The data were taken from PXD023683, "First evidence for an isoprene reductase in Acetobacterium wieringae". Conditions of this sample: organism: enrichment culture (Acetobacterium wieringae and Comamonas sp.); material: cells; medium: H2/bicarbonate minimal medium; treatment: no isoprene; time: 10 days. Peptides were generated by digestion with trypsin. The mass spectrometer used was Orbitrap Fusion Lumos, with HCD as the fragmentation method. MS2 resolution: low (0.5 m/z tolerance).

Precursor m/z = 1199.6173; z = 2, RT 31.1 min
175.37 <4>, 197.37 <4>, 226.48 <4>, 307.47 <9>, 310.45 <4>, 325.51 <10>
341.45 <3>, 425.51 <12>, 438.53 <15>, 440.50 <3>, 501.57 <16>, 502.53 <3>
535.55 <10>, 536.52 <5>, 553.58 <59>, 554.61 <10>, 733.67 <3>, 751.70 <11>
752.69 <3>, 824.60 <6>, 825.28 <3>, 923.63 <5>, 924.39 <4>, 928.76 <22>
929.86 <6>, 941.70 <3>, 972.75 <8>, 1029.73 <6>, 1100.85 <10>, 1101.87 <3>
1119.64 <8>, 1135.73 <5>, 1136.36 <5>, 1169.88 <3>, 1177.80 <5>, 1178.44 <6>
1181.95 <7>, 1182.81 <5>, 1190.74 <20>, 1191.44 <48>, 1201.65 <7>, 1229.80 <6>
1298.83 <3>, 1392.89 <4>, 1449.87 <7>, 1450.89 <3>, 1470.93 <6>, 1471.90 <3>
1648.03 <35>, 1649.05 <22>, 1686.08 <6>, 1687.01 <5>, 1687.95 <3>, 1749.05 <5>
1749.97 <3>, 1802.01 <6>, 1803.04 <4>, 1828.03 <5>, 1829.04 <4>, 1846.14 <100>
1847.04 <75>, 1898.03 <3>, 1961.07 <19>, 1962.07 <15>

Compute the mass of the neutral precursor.
Result 2397.220 Da; calc: (m/z − 1.00728) × 2.

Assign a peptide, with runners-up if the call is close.
KPVIDPTPTGYEATPAGSDNVLR
Confidence: secure, 99%
Could also be: nothing close

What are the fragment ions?
y18+ 1846.14, y18+ isotope 1847.04, b5+ 553.58, y16+ 1648.03, y16+ isotope 1649.05, y9+ 928.76, parent-H2O++ 1190.74, y19+ 1961.07, y4+ 501.57, y19+ isotope 1962.07, b4+ 438.53, b7+ 751.70, b5+ isotope 554.61, b3+ 325.51, b5-H2O+ 535.55, y11+ 1100.85, b3-H2O+ 307.47, y14+ 1449.87, b14+ 1470.93, y12+ 1229.80, y10+ 1029.73, y9+ isotope 929.86, y16++ 824.60, y22++ 1135.73, y18++ 923.63, y17+ 1749.05, y18-H2O+ 1828.03, b2+ 226.48, y13+ 1392.89, y1+ 175.37, y11+ isotope 1101.87, b19+ 1898.03, b14+ isotope 1471.90, b7-H2O+ 733.67, b11+ 1169.88, y14+ isotope 1450.89, b7+ isotope 752.69, y4+ isotope 502.53, b12+ 1298.83, y17+ isotope 1749.97

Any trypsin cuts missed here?
Count: 0.